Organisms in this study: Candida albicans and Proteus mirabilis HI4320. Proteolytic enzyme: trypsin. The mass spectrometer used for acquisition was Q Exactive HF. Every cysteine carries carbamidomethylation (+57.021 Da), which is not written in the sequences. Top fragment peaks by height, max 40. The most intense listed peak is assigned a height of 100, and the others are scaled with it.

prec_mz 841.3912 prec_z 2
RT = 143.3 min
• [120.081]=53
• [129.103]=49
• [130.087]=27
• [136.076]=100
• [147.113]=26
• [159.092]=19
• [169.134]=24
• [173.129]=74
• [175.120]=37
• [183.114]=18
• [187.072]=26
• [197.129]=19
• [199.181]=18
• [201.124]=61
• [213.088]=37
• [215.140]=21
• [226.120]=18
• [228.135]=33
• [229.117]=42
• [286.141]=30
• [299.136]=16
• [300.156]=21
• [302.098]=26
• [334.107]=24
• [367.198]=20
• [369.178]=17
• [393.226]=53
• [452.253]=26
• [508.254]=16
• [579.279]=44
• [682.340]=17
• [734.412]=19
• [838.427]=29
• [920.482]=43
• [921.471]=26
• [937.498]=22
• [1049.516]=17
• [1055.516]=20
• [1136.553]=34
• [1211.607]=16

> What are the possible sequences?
{"LDGEMSEGELIDAFR": "99%"}

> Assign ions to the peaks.
a(2)	201.124
imm. F	120.081
y(3)	393.226
y(8)	920.482
b(2)	229.117
y(1)	175.120
y(10)	1136.553
b(3)	286.141
internal DGE	302.098
internal GEL	300.156
y(6)	734.412
y(9)	1049.516
y(4)	508.254